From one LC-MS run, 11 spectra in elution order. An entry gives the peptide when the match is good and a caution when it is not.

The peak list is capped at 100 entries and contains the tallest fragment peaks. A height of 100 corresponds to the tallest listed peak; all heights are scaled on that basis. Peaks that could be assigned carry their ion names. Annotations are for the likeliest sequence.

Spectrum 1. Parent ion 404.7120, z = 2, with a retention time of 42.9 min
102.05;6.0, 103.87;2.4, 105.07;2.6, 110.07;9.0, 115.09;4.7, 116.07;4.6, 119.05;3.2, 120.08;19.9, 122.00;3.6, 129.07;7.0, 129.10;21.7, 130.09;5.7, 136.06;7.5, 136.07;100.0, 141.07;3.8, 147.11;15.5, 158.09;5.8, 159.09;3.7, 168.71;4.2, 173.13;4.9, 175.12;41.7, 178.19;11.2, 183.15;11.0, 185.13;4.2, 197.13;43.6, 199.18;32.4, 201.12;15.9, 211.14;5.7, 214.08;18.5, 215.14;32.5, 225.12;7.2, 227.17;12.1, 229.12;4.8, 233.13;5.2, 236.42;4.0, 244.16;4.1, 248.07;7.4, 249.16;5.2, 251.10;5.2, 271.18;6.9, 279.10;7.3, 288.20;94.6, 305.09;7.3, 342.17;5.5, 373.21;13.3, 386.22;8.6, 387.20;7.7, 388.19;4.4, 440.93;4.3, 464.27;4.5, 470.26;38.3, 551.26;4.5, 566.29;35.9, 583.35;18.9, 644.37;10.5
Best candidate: none found

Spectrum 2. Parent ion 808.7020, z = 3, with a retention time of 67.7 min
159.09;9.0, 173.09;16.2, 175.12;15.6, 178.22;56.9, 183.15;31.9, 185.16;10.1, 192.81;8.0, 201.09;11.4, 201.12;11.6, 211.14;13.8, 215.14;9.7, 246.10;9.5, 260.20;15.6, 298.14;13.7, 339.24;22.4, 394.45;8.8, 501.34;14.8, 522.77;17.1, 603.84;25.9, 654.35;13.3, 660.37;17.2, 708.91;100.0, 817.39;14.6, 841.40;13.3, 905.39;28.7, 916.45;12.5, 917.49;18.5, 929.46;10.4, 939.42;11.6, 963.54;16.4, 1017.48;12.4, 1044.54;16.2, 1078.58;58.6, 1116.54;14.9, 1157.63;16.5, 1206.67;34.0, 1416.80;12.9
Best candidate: no reliable match

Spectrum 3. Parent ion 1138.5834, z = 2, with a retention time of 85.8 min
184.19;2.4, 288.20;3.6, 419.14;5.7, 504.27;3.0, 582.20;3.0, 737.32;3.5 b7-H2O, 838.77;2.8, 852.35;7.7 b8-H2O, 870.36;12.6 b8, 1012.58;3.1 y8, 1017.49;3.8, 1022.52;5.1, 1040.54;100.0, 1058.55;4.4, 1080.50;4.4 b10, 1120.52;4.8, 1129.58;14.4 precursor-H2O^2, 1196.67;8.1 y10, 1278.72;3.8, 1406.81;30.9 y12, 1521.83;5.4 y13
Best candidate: EGTKDSHDPLPSWAELLRPK, 60% or another sequence or form, 40%

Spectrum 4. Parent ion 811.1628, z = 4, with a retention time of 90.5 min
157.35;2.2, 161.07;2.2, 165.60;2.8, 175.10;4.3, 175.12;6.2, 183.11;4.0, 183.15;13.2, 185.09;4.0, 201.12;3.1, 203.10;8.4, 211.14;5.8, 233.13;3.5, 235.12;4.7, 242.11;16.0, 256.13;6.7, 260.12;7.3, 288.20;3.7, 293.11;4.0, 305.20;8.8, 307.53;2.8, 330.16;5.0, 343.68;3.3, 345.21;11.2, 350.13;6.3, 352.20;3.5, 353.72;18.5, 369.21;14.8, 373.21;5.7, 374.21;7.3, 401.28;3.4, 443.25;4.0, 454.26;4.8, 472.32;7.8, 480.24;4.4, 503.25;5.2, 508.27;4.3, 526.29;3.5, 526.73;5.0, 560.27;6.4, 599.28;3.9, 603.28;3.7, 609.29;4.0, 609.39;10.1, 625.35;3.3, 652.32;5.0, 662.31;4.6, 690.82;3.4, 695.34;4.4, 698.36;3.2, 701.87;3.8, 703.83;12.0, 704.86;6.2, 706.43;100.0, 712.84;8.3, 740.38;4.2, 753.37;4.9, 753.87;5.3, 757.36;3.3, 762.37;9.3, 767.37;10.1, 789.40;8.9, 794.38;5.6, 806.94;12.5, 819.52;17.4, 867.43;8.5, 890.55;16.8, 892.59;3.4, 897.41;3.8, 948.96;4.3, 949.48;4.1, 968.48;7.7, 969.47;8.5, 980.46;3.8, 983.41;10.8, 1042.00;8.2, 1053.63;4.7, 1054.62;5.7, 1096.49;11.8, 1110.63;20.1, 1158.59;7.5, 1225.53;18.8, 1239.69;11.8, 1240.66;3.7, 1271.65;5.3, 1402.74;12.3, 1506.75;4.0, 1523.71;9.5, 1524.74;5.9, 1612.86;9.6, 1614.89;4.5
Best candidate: unknown

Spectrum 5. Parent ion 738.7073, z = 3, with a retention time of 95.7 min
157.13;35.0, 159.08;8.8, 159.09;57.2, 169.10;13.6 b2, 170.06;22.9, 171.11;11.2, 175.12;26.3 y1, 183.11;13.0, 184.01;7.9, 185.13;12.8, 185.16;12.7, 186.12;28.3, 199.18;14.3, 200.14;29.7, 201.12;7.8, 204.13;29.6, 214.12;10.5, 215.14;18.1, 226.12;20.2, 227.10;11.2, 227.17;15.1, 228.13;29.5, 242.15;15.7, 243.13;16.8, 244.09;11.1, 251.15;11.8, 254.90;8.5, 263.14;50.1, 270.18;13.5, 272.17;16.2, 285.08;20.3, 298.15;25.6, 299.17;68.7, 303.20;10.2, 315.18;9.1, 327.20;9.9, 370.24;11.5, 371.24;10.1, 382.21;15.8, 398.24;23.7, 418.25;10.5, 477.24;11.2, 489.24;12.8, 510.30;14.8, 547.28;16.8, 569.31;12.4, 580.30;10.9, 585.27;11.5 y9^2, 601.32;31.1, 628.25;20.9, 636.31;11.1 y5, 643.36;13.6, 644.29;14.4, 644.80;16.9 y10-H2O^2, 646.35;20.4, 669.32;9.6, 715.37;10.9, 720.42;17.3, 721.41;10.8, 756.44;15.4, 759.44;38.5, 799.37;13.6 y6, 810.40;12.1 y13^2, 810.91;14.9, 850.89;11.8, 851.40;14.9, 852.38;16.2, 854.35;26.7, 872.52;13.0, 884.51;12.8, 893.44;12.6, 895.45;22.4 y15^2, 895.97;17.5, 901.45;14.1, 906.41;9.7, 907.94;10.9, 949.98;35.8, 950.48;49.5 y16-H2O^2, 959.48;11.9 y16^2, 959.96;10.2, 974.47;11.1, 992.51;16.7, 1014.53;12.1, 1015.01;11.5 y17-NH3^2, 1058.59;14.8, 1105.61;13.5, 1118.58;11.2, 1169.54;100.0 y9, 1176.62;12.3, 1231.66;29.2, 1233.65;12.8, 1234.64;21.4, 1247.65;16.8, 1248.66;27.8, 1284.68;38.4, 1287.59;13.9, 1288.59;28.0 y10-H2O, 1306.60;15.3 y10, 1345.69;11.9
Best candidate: APQQGLLSLHPC(+57.02)LYSTLC(+57.02)R, 95%
Likely co-fragmented peptide: WDPTANEDPEWILVEKDR, 3+, precursor 738.35. Ions: 547.28 -> y4, 646.35 -> y5, 759.44 -> y6, 1058.59 -> y8, 1284.68 -> y10

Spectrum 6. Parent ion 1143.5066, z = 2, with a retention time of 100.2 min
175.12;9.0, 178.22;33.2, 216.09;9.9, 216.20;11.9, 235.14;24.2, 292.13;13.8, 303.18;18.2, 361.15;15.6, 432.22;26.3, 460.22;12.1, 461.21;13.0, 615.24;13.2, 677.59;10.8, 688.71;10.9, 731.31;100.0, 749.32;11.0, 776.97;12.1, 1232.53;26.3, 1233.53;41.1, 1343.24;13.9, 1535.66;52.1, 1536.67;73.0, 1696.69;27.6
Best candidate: none found

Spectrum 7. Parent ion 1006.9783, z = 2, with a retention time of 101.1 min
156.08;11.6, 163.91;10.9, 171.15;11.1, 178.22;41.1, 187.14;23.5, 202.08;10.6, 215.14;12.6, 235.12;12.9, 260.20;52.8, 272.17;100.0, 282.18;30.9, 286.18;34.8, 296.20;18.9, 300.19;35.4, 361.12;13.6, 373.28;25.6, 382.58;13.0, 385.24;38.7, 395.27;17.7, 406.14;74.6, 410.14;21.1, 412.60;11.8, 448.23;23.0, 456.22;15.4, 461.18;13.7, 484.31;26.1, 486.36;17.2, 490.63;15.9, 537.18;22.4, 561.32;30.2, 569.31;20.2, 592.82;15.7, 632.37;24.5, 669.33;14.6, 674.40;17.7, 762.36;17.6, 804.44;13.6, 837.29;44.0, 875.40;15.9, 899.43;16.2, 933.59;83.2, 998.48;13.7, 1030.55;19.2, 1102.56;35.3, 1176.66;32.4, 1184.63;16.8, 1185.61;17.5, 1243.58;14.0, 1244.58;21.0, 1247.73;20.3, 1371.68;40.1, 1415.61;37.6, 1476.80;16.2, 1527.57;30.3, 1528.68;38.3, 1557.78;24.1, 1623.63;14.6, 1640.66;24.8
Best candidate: no reliable match

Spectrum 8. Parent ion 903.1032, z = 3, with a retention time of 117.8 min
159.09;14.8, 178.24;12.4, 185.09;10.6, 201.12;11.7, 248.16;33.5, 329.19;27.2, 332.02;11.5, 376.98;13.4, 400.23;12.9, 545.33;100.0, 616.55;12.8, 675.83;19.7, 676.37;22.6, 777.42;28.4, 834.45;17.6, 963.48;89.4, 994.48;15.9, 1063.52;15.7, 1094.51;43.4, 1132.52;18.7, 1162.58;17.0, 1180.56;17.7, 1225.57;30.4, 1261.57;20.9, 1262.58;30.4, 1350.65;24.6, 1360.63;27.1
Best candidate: no peptide assigned
Part of the spectrum fits: GLQVVEHAC(+57.02)SVTSLMMGETMPSITK, 3+, precursor 902.77. Ions: 248.16 -> y2, 545.33 -> y5, 676.37 -> y6, 777.42 -> y7, 963.48 -> y9, 994.48 -> b9, 1094.51 -> y10, 1225.57 -> y11

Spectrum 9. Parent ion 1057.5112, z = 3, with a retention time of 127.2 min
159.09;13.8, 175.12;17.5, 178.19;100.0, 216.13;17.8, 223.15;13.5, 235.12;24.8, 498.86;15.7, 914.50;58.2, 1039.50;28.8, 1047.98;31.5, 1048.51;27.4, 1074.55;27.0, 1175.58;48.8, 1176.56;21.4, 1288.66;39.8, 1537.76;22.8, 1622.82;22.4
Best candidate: no confident match

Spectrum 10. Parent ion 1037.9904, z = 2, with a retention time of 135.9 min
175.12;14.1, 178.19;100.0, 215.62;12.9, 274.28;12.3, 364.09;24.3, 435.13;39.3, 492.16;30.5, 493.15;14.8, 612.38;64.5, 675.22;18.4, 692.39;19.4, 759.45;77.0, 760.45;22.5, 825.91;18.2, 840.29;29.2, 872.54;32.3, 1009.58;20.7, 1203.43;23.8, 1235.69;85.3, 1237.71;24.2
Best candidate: none found

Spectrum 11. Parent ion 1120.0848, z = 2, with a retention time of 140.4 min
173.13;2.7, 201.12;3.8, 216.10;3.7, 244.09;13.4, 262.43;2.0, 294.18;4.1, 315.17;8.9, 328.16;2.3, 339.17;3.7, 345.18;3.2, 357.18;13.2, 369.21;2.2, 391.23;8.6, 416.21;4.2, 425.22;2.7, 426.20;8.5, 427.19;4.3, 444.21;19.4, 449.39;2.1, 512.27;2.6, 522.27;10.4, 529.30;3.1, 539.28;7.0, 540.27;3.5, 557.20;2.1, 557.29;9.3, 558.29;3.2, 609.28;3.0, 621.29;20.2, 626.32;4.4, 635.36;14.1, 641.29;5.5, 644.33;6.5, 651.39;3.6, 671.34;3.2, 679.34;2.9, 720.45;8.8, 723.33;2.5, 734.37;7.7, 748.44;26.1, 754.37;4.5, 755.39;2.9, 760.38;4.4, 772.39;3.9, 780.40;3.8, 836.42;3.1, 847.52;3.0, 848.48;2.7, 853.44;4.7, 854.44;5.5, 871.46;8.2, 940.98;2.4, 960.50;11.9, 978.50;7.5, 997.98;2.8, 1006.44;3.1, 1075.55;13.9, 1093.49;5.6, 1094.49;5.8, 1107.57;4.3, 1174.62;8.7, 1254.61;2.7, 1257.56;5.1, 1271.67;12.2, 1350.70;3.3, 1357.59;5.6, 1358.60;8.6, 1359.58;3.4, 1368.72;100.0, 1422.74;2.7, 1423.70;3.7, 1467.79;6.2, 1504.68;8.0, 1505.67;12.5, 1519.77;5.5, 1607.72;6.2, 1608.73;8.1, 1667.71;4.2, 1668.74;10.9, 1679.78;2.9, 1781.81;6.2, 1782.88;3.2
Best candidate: unknown

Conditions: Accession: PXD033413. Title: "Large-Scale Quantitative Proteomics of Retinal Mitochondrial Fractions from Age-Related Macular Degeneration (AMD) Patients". Sample from Homo sapiens. Recorded for this sample: material: retinal pigment epithelium, organelle-enriched fraction; clinical group: no AMD (Minnesota Grading System stage 1). Cleavage enzyme: trypsin. Note that the instrument was Orbitrap Fusion Lumos.